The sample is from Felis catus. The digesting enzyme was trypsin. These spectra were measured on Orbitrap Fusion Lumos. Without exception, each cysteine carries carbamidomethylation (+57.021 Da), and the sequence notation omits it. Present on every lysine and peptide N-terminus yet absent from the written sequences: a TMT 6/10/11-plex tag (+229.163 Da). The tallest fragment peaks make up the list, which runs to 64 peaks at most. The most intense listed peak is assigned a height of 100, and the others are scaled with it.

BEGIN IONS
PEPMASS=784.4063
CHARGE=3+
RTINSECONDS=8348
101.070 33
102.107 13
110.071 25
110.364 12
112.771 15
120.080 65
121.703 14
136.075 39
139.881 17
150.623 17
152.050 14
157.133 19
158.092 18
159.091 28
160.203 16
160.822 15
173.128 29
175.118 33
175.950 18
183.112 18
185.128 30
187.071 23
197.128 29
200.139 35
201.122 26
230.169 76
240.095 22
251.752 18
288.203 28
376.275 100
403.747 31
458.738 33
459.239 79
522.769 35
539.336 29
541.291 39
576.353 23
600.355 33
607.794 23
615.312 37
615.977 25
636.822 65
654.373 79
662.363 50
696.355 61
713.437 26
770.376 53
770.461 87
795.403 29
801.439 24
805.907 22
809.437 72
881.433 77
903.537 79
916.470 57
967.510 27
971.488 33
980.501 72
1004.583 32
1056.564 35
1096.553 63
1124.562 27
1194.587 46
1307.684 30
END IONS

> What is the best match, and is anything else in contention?
#1 HSSIFDQLDVVSYEEVVR (confident)

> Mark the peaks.
* 101.070 = imm(Q)
* 110.071 = imm(H)
* 120.080 = imm(F)
* 136.075 = imm(Y)
* 158.092 = y1-NH3
* 175.118 = y1
* 230.169 = intact tag
* 458.738 = b6²⁺
* 522.769 = b7²⁺
* 541.291 = b3
* 636.822 = b9²⁺
* 654.373 = b4
* 801.439 = b5
* 881.433 = y7
* 916.470 = b6
* 980.501 = y8
* 1194.587 = y10
* 1307.684 = y11

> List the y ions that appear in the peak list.
y1, y7, y8, y10 and y11.

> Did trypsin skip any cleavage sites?
Zero.

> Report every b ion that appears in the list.
b3, b4, b5, b6, b7 and b9.